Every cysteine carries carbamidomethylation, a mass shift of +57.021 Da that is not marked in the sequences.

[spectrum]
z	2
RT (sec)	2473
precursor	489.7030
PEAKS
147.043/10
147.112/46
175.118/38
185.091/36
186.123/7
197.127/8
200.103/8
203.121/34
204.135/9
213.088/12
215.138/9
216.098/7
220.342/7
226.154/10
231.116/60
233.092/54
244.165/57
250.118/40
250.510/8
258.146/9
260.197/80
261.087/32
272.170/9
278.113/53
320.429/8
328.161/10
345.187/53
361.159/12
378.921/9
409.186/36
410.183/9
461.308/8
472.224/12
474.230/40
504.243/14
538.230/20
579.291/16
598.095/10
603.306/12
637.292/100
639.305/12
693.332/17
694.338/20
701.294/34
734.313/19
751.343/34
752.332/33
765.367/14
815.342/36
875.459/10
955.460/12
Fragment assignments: 175.118 = y(1); 250.118 = a(2); 261.087 = b(2)-NH3; 278.113 = b(2); 345.187 = y(3)-CH4SO; 409.186 = y(3); 474.230 = y(4)-CH4SO; 538.230 = y(4); 637.292 = y(5)-CH4SO; 701.294 = y(5); 815.342 = y(6)
Assignment: YNYESM(ox)R (confidence 99%)
Elemental formula: C41H59N11O15S
Precursor error: +0.2 ppm
Bond coverage: 5 of 6
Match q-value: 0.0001
Protein's organism: Bdellovibrio bacteriovorus

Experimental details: The sample: organism: Bdellovibrio bacteriovorus; material: cells; extract: whole cell extract; method: Q Exactive, HCD, 120 min gradient. The peptides come from proteins digested with trypsin. The technique used to fragment the peptides was HCD.